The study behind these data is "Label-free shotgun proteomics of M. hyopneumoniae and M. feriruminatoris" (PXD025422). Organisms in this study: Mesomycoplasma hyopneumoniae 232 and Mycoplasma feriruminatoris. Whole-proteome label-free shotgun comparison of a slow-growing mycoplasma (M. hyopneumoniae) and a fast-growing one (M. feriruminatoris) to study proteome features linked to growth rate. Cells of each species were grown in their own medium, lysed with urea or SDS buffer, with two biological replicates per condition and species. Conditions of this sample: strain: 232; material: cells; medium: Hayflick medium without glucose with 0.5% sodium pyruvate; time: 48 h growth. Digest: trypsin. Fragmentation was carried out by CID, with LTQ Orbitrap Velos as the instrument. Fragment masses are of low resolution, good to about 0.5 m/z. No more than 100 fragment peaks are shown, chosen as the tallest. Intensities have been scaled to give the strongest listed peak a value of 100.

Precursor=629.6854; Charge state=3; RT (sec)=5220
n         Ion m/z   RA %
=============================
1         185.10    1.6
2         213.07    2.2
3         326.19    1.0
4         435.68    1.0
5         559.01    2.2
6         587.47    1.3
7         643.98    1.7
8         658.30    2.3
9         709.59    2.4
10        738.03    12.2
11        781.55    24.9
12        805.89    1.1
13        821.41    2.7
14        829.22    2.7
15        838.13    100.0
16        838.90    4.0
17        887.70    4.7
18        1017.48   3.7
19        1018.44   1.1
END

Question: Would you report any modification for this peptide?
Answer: No, none.

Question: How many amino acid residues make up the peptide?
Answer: Residue count: 17.

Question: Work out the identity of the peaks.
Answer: y7 821.41; y9 +PV 1017.48; y12^2 +MLR 709.59; y13^2 +G 738.03; y14^2 +S 781.55; y15^2 +L 838.13; y15^3 559.01; y16^2 +V 887.70; b2 +IV 213.07; b3 +L 326.19; y9+i 1018.44

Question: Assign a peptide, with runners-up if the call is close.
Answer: IVLSGMLRPVPSDFIDK
ID confidence: near certain

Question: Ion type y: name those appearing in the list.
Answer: y7, y9, y12, y13, y14, y15 and y16.

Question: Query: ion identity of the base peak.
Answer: At m/z 838.13 the ion is y15^2, which denotes the last 15 residues (LSGMLRPVPSDFIDK), charge 2+.